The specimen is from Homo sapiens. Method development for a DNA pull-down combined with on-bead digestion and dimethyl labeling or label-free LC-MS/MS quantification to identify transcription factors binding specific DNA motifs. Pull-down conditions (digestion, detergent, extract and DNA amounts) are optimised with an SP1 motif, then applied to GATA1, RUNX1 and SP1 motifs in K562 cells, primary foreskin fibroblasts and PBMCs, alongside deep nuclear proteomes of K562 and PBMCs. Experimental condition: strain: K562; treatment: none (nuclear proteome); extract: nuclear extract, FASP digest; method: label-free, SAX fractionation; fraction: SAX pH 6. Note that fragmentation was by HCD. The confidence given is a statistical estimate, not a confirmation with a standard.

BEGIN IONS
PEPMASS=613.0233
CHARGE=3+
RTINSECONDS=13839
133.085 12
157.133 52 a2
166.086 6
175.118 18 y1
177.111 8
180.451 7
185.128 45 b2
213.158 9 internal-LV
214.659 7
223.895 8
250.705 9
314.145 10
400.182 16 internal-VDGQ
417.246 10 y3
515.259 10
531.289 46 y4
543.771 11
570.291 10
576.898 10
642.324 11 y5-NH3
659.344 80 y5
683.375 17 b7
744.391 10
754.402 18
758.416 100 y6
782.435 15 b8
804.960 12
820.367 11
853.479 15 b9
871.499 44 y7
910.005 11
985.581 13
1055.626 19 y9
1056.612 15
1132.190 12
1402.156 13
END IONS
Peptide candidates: {"ALVDGQVVALLVQNLER": "99%"}
Mass error: +0.6 ppm; Bond coverage: 10 of 16; Protein's organism: Homo sapiens; Measured neutral mass: 1836.048 Da